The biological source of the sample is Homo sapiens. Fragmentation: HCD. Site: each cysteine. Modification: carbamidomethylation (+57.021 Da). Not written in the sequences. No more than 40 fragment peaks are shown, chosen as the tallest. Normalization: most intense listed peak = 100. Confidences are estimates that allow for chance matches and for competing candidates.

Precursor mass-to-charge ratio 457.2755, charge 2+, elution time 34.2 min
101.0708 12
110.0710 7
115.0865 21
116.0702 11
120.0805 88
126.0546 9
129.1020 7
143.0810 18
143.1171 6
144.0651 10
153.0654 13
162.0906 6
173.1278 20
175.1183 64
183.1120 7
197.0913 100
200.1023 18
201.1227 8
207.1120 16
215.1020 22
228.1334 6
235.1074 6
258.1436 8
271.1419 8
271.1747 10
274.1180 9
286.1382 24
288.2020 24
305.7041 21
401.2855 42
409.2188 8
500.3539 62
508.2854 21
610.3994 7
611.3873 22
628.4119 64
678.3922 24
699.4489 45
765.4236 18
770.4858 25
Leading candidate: [+42.0106]-TAAQVLIR (99%)
Modified residues: acetylation on the N-terminus
Error: -3.1 ppm
Intensity explained: 66%
Protein match: Aldo-keto reductase family 1 member B10 (AKR1B10, O60218)
Location: 244-251
Stretches of unproven order: none
Peaks accounted for: [(197.0913, "b2-H2O"), (175.1183, "y1"), (628.4119, "y5"), (500.3539, "y4"), (699.4489, "y6"), (401.2855, "y3"), (770.4858, "y7"), (286.1382, "b3"), (288.2020, "y2"), (611.3873, "y5-NH3"), (215.1020, "b2"), (115.0865, "AA-CO internal"), (200.1023, "AQ internal"), (143.0810, "AA internal"), (101.0708, "imm(Q)"), (116.0702, "a1"), (271.1747, "y2-NH3"), (144.0651, "b1"), (258.1436, "a3"), (228.1334, "QV internal")]
Likely also present: FSGIVFSR, 2+, precursor 456.75. Ions: b2 235.1074, y3 409.2188, y4 508.2854, y6 678.3922, y7 765.4236